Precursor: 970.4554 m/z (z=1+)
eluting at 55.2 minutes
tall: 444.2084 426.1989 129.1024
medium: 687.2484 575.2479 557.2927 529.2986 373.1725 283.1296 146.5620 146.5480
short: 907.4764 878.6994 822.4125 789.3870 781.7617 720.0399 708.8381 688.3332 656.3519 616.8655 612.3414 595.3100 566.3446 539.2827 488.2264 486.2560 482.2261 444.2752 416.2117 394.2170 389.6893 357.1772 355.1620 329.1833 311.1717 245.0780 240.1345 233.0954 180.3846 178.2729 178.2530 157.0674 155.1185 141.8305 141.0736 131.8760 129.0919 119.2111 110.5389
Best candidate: DEKAIMTY - 99%
Modified residues: none | Chemical formula: C42H67N9O15S | Intensity explained: 51% | Bond coverage: 6 of 7 | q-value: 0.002 | Neutral mass: 969.448 Da | Order not shown by the fragments: D1-E2
Interpreted peaks:
y2	283.1296
b2	245.0780
b3	373.1725
b4	444.2084
b5	557.2927
b6	688.3332
b7	789.3870
b4-H2O	426.1989
b5-H2O	539.2827
a4	416.2117
a5	529.2986
int(MT)	233.0954
int(EKA-H2O)	311.1717
int(EKA)	329.1833

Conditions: The specimen is from Homo sapiens. Cell lysis, HLA class I capture with W6/32 or HLA-DR capture with L243 on Protein A Sepharose, acetic acid elution, MWCO filtration, C18 StageTip desalting; nanoLC-MS/MS on in-house C18 columns, Orbitrap Elite (patients) or Fusion Lumos (cell lines). The analysis was done without digesting the sample with a protease. Fragmentation type: HCD.